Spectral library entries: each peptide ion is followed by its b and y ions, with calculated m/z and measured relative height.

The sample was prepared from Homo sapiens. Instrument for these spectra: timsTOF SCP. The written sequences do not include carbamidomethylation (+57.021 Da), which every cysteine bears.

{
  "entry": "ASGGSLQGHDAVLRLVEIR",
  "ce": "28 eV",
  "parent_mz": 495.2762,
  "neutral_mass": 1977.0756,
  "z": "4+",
  "moz": [449.7953, 516.3140, 534.8480, 629.3981, 660.8910, 675.3497, 689.4017, 753.4310, 809.9730],
  "rel": [283, 735, 999, 537, 895, 537, 754, 811, 848],
  "ann": ["y7++", "y4", "y9++", "y5", "y11++", "b14++", "y12++", "y13++", "y14++"]
}

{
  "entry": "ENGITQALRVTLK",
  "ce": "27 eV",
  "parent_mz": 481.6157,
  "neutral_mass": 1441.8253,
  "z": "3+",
  "moz": [400.7713, 464.8005, 515.3244, 571.8664, 600.3771, 616.4141, 729.4981, 800.5353, 928.5938],
  "rel": [731, 490, 67, 456, 577, 610, 999, 322, 456],
  "ann": ["y7++", "y8++", "y9++", "y10++", "y11++", "y5", "y6", "y7", "y8"]
}

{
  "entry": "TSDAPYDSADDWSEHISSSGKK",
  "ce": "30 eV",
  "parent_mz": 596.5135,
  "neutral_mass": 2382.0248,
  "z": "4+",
  "moz": [304.1139, 375.1510, 419.2613, 472.2038, 506.2933, 530.2751, 593.3253, 623.3148, 635.2672, 680.8282, 706.4094, 738.3417, 750.2941, 773.8602, 817.3763, 837.3261, 843.4683, 956.4214, 972.5109],
  "rel": [623, 999, 426, 290, 333, 703, 617, 579, 253, 524, 358, 604, 333, 796, 364, 426, 339, 752, 55],
  "ann": ["b3", "b4", "y4", "b5", "y5", "y10++", "y6", "y11++", "b6", "y12++", "y7", "y13++", "b7", "y14++", "y15++", "b8", "y8", "y17++", "y9"]
}

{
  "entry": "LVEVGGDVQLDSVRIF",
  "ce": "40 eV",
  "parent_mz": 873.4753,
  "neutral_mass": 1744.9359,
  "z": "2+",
  "moz": [342.2024, 435.2714, 441.2708, 498.2922, 534.3398, 621.3719, 670.3406, 736.3988, 769.4091, 849.4828, 897.4677, 977.5414, 1305.6797, 1404.7482],
  "rel": [999, 789, 440, 113, 435, 481, 942, 476, 246, 138, 389, 369, 297, 102],
  "ann": ["b3", "y3", "b4", "b5", "y4", "y5", "b7", "y6", "b8", "y7", "b9", "y8", "y12", "y13"]
}

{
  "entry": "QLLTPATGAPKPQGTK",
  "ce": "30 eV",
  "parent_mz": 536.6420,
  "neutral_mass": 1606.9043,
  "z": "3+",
  "moz": [242.1499, 305.1819, 329.6978, 355.2340, 378.2242, 433.2405, 442.2534, 456.2816, 492.7773, 528.2958, 530.2933, 576.8222, 588.3428, 627.3461, 652.3721, 658.3882, 683.8881, 755.4410, 782.4407, 826.4781, 883.4996, 984.5473, 1055.5844, 1152.6372],
  "rel": [279, 321, 255, 134, 228, 292, 339, 97, 425, 500, 679, 999, 37, 356, 169, 240, 559, 485, 130, 80, 288, 183, 109, 162],
  "ann": ["b2", "y3", "y6++", "b3", "y7++", "y4", "y9++", "b4", "y10++", "y11++", "y5", "y12++", "b12++", "y13++", "b13++", "y6", "y14++", "y7", "b8", "y8", "y9", "y10", "y11", "y12"]
}

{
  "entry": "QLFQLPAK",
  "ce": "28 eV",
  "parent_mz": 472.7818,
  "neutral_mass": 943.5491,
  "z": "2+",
  "moz": [315.2027, 389.2183, 428.2867, 517.2769, 556.3453, 703.4138],
  "rel": [999, 330, 532, 243, 263, 224],
  "ann": ["y3", "b3", "y4", "b4", "y5", "y6"]
}

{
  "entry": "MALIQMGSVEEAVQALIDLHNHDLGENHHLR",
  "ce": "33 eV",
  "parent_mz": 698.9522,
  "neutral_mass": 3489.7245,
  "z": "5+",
  "moz": [316.1689, 425.2619, 429.2530, 488.2596, 545.7731, 557.3116, 562.3209, 688.3521, 739.8535, 796.3954, 853.9089, 975.5119, 1002.5115, 1066.5409],
  "rel": [548, 659, 618, 486, 978, 541, 999, 520, 368, 964, 742, 375, 576, 486],
  "ann": ["b3", "y3", "b4", "y8++", "y9++", "b5", "y4", "b6", "y12++", "y13++", "y14++", "y8", "y17++", "y18++"]
}

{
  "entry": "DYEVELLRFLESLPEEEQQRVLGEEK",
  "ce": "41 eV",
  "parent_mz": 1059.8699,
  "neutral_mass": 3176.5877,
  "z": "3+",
  "moz": [276.1554, 405.1980, 408.1401, 462.2195, 575.3035, 608.3200, 704.3614, 785.8890, 958.5316, 1385.7347],
  "rel": [999, 708, 621, 716, 763, 645, 716, 810, 189, 378],
  "ann": ["y2", "y3", "b3", "y4", "y5", "y10++", "b11++", "y13++", "y8", "y23++"]
}

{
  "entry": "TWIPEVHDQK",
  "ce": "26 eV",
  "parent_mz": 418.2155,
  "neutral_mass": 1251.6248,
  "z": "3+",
  "moz": [275.1714, 288.1343, 313.6665, 378.1878, 390.1983, 401.2183, 426.7141, 483.2562, 527.2573, 626.3256, 627.3137, 755.3682, 852.4210, 965.5051],
  "rel": [164, 304, 239, 188, 207, 67, 999, 256, 332, 458, 83, 280, 361, 64],
  "ann": ["y2", "b2", "y5++", "y6++", "y3", "b3", "y7++", "y8++", "y4", "y5", "b5", "y6", "y7", "y8"]
}

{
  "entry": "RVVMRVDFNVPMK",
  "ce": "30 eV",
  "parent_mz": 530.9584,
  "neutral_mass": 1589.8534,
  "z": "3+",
  "moz": [321.6971, 375.2061, 425.7100, 428.7447, 486.2857, 502.2789, 559.3004, 588.3174, 608.8346, 657.3610, 722.8812, 735.3858],
  "rel": [565, 348, 782, 999, 571, 714, 627, 478, 937, 552, 769, 410],
  "ann": ["b5++", "y3", "y7++", "b7++", "b4", "b8++", "b9++", "y5", "b10++", "b11++", "b12++", "y6"]
}

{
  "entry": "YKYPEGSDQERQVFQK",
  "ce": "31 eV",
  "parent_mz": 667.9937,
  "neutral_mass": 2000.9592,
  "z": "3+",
  "moz": [275.1714, 292.1656, 422.2398, 455.2289, 531.7881, 552.2817, 589.3016, 661.3284, 681.3243, 725.8497, 774.3761, 790.8706, 855.9077, 864.4048, 928.4341, 940.4047],
  "rel": [270, 594, 261, 811, 405, 270, 685, 676, 338, 454, 956, 835, 999, 352, 603, 256],
  "ann": ["y2", "b2", "y3", "b3", "y8++", "b4", "y9++", "y11++", "b5", "y12++", "y13++", "b13++", "y14++", "b14++", "b15++", "b8"]
}

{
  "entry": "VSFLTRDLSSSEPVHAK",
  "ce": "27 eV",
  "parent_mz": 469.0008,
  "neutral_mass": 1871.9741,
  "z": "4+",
  "moz": [276.1686, 355.2088, 410.2216, 454.2773, 551.3300, 661.8329, 663.3441, 680.3726, 704.4090, 713.8679, 767.4046, 770.4099, 941.4687],
  "rel": [538, 690, 700, 521, 999, 380, 538, 619, 190, 565, 261, 652, 293],
  "ann": ["y5++", "y3", "b7++", "y4", "y5", "b12++", "y12++", "y6", "b6", "y13++", "y7", "y14++", "y9"]
}

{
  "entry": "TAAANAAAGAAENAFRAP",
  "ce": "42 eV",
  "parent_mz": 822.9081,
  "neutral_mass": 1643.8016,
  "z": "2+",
  "moz": [315.1663, 343.2088, 429.2092, 490.2773, 500.2463, 561.3143, 571.2834, 642.3206, 675.3573, 699.3420, 770.3792, 804.3999, 875.4370, 946.4741, 970.4589, 1003.4955, 1074.5327, 1084.5018, 1145.5698, 1302.6073, 1330.6498],
  "rel": [446, 750, 905, 492, 999, 352, 408, 286, 281, 380, 328, 347, 680, 314, 342, 347, 47, 483, 741, 263, 150],
  "ann": ["b4", "y3", "b5", "y4", "b6", "y5", "b7", "b8", "y6", "b9", "b10", "y7", "y8", "y9", "b12", "y10", "y11", "b13", "y12", "b15", "y14"]
}